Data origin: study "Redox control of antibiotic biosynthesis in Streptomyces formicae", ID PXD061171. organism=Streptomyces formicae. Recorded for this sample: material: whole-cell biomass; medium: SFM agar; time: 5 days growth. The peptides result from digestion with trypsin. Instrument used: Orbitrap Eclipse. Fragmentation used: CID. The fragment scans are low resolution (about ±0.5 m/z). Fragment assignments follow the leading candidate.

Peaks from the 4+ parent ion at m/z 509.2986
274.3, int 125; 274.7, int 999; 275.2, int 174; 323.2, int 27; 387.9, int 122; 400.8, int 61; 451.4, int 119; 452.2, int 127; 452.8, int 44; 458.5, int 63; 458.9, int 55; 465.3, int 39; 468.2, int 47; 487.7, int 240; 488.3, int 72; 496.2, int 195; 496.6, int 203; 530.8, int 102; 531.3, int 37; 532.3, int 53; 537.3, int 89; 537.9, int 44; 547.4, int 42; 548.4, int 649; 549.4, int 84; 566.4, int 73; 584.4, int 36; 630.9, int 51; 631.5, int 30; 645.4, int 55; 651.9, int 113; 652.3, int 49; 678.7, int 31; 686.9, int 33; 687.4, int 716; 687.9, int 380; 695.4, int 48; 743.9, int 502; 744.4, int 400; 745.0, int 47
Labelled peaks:
y1	451.4
y2	548.4
y2++	274.7
y7++	530.8
y8++	566.4
y9++	630.9
y10++	695.4
b3	532.3
b4	645.4
b5++	387.9
b6++	452.2
b7++	487.7
b8++	537.3
b10++	651.9
b11++	687.4
b12++	743.9
y2 isotope	549.4
Suggested sequence: (tmtpro)-GAVLEEAVNDALPK(tmtpro) (99%)
PTMs: a TMTpro tag on the N-terminus and a TMTpro tag on K14 | Monoisotopic mass: 2033.1654 Da | Precursor mass error: -0.1 ppm | Bond coverage: 10 of 13 | From protein: Trigger factor (tig, A0ABY3WR90) | Protein positions: 61-74 | Organism: Streptomyces formicae | Order not fixed by the main ion series: G1-V3, N9-D10